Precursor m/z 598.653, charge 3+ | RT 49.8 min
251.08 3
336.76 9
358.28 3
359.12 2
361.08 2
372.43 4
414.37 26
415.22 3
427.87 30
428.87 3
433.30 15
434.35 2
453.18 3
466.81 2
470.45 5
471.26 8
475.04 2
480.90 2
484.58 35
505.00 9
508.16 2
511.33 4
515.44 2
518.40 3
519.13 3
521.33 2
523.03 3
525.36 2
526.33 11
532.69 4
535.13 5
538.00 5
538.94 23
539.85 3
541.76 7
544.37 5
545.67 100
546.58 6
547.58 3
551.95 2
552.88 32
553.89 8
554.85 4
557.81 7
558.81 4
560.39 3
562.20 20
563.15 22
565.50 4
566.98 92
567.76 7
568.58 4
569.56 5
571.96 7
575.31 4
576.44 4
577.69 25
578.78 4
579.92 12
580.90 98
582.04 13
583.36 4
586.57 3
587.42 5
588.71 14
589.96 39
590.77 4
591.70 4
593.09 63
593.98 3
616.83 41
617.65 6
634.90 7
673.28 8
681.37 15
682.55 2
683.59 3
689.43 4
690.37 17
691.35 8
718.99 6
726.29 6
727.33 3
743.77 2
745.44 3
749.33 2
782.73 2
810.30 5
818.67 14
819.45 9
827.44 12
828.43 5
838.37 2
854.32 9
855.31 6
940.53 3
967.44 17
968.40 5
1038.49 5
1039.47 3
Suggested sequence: (+229.16)-QAC(+57.02)HQLHQEGK(+229.16), 0.99
Mods: a TMT 6/10/11-plex tag on the N-terminus, carbamidomethylation on C3 and a TMT 6/10/11-plex tag on K11
Monoisotopic mass: 1792.9408 Da
Bond coverage: 6 of 10
Protein: Aldo-keto reductase family 7 member A3 (Akr7a3, P38918)
Position in protein: 122-132
Taxon: Rattus norvegicus
Measured neutral mass: 1792.937 Da
Marked peaks: y5 2+ (414.37), b5 2+ (427.87), y2 (433.30), y2 M+1 (434.35), y6 2+ (471.26), b6 2+ (484.58), b7 2+ (552.88), y3 (562.20), b8 2+ (616.83), y4-NH3 or b9-NH3 2+ (673.28), b9 2+ (681.37), y4 (690.37), y4 M+1 (691.35), b4 (726.29), b4 M+1 (727.33), y5 (827.44), y5 M+1 (828.43), b5 (854.32), y6 (940.53), b6 (967.44), b6 M+1 (968.40)

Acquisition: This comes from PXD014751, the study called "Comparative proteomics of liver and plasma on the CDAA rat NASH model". The sample under study is from Rattus norvegicus. Rats were fed a choline-deficient L-amino acid-defined (CDAA) diet with cholesterol to induce NASH or a choline-supplemented (CSAA) control diet, and liver and plasma were profiled by TMT proteomics at 12 weeks to find fibrosis-predictive plasma biomarkers. Healthy and diseased animals were distributed equally across TMT plexes, and the results were integrated with liver RNA-Seq and histology. Conditions of this sample: strain: Han Wistar (RjHan:WI); time: 12 weeks on diet; diet: CDAA and CSAA animals mixed in one TMT plex. Cleaved with trypsin. Spectra were acquired by CID fragmentation; the instrument was Orbitrap Fusion Lumos. The fragment scans are low resolution (about ±0.5 m/z).